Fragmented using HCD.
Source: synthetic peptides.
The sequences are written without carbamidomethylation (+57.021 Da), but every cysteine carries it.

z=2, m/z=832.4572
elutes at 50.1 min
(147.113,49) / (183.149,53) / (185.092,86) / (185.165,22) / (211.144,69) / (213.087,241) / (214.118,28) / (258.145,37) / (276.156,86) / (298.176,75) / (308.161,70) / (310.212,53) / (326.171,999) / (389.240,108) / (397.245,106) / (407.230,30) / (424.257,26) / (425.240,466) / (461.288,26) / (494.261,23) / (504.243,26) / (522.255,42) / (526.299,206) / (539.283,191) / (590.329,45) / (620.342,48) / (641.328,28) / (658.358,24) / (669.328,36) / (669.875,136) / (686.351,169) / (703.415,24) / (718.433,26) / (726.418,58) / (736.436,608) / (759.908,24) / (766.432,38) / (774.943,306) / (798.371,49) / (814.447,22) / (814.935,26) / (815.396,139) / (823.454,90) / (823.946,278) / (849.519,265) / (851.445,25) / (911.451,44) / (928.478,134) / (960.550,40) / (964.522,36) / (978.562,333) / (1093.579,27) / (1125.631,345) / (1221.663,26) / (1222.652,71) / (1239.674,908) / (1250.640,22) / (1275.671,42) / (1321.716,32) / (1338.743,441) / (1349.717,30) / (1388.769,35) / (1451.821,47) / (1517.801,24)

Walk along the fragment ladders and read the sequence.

Precursor m/z 832.4572 at 2+ works out to 1662.900 Da neutral mass.

y ions, from the C-terminus, starting at water plus a proton (19.018):
y1 147.113: +128.095 = K
y2 276.156: +129.043 = E
y3 389.240: +113.084 = L/I
y4 526.299: +137.059 = H
y6 736.436: +210.137 = a gap consistent with L/I + P
y7 849.519: +113.083 = L/I
y8 978.562: +129.043 = E
y9 1125.631: +147.069 = F
y10 1239.674: +114.043 = N
y11 1338.743: +99.069 = V
y12 1451.821: +113.078 = L/I
Remaining mass between the last y ion and MH+: 212.09 = a gap consistent with D + P

b series read N-terminus first; origin at a proton (1.007):
b2 213.087: +212.080 = a gap consistent with D + P
b3 326.171: +113.084 = L/I
b4 425.240: +99.069 = V
b5 539.283: +114.043 = N
b6 686.351: +147.068 = F
b7 815.396: +129.045 = E
b8 928.478: +113.082 = L/I
b(n) 1275.671: +347.193 = a gap (residues unknown)
b(n) 1388.769: +113.098 = L/I
b(n) 1517.801: +129.032 = E
Remainder from the last b ion to MH+ minus water: 128.10 = K

Together the steps give [212.080 Da]LVNFEL[210.137 Da]HLEK, with each open stretch written as its mass. Any L could be I.

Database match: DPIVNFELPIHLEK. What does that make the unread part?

212.080 = DP (calculated 212.080)
210.137 = PI (calculated 210.137)
Whole peptide: calculated 1662.898 Da, measured 1662.900.

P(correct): 0.99
Peak annotations:
147.113,y1
276.156,y2
389.240,y3
526.299,y4
736.436,y6
849.519,y7
978.562,y8
1125.631,y9
1239.674,y10
620.342,y10++
1338.743,y11
669.875,y11++
1451.821,y12
726.418,y12++
774.943,y13++
213.087,b2
326.171,b3
425.240,b4
539.283,b5
686.351,b6
815.396,b7
928.478,b8
1275.671,b11
1388.769,b12
1517.801,b13
258.145,y2-H2O
960.550,y8-H2O
1221.663,y10-H2O
1222.652,y10-NH3
1321.716,y11-NH3
766.432,y13-NH3++
308.161,b3-H2O
407.230,b4-H2O
522.255,b5-NH3
669.328,b6-NH3
798.371,b7-NH3
911.451,b8-NH3
185.092,a2
298.176,a3
397.245,a4
658.358,a6
823.454,precursor-H2O++
823.946,precursor-NH3++
183.149,int PI-CO
211.144,int PI
214.118,int VN
310.212,int PIV
424.257,int PIVN
461.288,int LPIH
504.243,int NFEL
590.329,int PIHLE